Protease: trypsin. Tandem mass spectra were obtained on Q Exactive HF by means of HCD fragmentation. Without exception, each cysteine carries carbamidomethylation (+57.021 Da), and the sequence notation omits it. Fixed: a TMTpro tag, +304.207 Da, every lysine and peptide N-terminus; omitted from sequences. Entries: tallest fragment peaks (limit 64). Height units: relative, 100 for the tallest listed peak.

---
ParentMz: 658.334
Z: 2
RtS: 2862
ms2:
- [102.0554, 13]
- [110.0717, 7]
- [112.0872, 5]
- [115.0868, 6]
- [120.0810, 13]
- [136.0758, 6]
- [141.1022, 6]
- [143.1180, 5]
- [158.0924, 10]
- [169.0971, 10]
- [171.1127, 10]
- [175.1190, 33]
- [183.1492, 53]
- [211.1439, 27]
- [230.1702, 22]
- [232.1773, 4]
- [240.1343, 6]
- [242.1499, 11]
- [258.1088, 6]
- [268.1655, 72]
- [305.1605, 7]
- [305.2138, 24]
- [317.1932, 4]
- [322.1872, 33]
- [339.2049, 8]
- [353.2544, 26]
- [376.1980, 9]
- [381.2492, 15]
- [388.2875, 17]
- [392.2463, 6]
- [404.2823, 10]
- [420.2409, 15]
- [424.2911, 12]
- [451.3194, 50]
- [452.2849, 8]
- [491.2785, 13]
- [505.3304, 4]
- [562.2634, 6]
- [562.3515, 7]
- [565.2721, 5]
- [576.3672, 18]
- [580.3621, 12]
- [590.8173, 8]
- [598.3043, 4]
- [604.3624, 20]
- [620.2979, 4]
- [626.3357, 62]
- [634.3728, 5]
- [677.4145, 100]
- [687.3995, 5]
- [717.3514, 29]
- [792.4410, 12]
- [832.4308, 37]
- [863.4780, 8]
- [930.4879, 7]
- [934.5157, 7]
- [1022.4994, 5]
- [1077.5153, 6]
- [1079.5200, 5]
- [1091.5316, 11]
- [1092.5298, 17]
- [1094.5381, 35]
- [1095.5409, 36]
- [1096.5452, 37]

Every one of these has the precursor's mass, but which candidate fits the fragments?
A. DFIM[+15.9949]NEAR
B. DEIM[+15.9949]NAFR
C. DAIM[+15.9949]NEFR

It's C: DAIM[+15.9949]NEFR. Matched ions (b and y): 2 for A, 3 for B and 6 for C.

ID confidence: high, 99%
Fragment assignments: 102.0554 -> immonium E; 112.0872 -> immonium R-NH3; 120.0810 -> immonium F; 158.0924 -> y1-NH3+; 175.1190 -> y1+; 305.1605 -> y2-NH3+; 305.2138 -> cleaved tag; 322.1872 -> y2+; 392.2463 -> a1+; 420.2409 -> b1+; 491.2785 -> b2+; 565.2721 -> y4+; 576.3672 -> a3+; 604.3624 -> b3+; 626.3357 -> parent-CH4SO++; 687.3995 -> b4-CH4SO+; 832.4308 -> y7-CH4SO+; 930.4879 -> b6-CH4SO+